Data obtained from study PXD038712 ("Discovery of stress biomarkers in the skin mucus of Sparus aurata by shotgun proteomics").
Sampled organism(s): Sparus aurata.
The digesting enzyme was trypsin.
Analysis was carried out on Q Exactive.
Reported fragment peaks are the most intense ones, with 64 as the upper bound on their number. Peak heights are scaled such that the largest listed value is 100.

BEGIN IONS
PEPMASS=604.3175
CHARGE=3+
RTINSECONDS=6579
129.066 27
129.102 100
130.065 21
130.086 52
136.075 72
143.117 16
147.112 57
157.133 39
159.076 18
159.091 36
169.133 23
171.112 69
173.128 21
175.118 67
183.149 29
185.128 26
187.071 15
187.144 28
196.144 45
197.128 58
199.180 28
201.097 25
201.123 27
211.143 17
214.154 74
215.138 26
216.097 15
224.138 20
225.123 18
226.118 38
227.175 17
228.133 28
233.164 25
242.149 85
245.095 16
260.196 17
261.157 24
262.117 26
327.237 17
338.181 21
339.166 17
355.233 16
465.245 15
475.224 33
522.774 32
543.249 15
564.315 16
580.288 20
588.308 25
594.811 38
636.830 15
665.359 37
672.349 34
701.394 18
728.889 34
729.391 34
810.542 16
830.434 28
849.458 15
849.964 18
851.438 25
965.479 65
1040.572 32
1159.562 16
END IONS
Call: VQYTPM(ox)APGNYLISIK, probability 60% / other, probability 40%
Matched peaks:
129.102: y1-H2O
130.086: y1-NH3
136.075: immonium Y
147.112: y1
228.133: b2
260.196: y2
475.224: b4-NH3